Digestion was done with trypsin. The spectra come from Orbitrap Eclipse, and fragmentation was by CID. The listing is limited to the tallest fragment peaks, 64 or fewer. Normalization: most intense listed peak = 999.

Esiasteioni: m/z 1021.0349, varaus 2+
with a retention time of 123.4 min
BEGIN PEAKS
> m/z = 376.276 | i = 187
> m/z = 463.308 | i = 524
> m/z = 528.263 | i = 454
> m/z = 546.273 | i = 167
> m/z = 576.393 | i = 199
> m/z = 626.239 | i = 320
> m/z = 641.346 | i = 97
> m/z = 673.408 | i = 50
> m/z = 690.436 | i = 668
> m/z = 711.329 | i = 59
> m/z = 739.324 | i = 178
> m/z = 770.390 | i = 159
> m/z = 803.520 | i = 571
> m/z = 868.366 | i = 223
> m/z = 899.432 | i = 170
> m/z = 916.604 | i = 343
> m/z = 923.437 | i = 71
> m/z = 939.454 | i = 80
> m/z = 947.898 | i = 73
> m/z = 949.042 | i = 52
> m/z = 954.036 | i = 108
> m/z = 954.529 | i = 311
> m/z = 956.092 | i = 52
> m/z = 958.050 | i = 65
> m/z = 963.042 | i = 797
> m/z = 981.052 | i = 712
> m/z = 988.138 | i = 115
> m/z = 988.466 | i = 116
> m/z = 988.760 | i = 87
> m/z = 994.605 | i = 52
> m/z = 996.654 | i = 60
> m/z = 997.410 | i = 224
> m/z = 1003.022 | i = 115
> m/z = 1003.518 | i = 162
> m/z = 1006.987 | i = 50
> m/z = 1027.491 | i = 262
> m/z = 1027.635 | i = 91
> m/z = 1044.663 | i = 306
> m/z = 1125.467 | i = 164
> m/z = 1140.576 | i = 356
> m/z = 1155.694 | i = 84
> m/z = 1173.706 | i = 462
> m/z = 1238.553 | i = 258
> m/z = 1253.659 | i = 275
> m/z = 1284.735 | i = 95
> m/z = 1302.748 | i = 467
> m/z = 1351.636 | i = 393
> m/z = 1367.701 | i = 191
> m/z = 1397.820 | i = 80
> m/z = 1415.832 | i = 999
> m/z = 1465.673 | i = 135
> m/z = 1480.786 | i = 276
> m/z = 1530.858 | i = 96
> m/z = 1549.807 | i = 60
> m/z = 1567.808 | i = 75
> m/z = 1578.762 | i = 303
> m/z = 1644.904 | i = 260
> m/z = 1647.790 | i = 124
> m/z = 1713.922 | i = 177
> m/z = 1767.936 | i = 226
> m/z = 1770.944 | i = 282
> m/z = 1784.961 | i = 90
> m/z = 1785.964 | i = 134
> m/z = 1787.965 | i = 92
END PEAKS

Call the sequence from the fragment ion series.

The precursor at m/z 1021.0349 with charge 2+ has a neutral mass of 2040.055 Da.

y series, read from the C-terminus, beginning at water plus a proton (19.018):
y1 376.276: +357.258 = K(+229.16)
y2 463.308: +87.032 = S
y3 576.393: +113.085 = L/I
y4 690.436: +114.043 = N
y5 803.520: +113.084 = L/I
y6 916.604: +113.084 = L/I
y7 1044.663: +128.059 = Q
y8 1173.706: +129.043 = E
y9 1302.748: +129.042 = E
y10 1415.832: +113.084 = L/I
y11 1530.858: +115.026 = D
y12 1644.904: +114.046 = N
Last y ion to MH+: 396.16 = S(+79.97) with the terminal +229.16

Beginning at a proton (1.007), read the b ions from the N-terminus:
b? 626.239: +625.232 = a gap, left open
b? 739.324: +113.085 = L/I
b? 868.366: +129.042 = E
b? 997.410: +129.044 = E
b? 1125.467: +128.057 = Q
b? 1238.553: +113.086 = L/I
b? 1351.636: +113.083 = L/I
b? 1465.673: +114.037 = N
b? 1578.762: +113.089 = L/I
From the final b ion to the full peptide (MH+, water subtracted): 444.29 = a gap that fits K(+229.16) + S (order open)

(+229.16)-S(+79.97)NDIEEQIINISK(+229.16) matches; calculated mass 2040.055 Da. The masses do not tell L from I, so that choice is not read from the ladders.

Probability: 0.99
Peaks accounted for: 376.276 (y1), 463.308 (y2), 528.263 (b3-H3PO4), 576.393 (y3), 626.239 (b3), 641.346 (b4-H3PO4), 673.408 (y4-NH3), 690.436 (y4), 711.329 (a4), 739.324 (b4), 770.390 (b5-H3PO4), 803.520 (y5), 868.366 (b5), 899.432 (b6-H3PO4), 916.604 (y6), 997.410 (b6), 1027.491 (b7-H3PO4), 1027.635 (y7-NH3), 1044.663 (y7), 1125.467 (b7), 1140.576 (b8-H3PO4), 1155.694 (y8-H2O), 1173.706 (y8), 1238.553 (b8), 1253.659 (b9-H3PO4), 1284.735 (y9-H2O), 1302.748 (y9), 1351.636 (b9), 1367.701 (b10-H3PO4), 1397.820 (y10-H2O), 1415.832 (y10), 1465.673 (b10), 1480.786 (b11-H3PO4), 1530.858 (y11), 1567.808 (b12-H3PO4), 1578.762 (b11), 1644.904 (y12), 1647.790 (b12-H2O)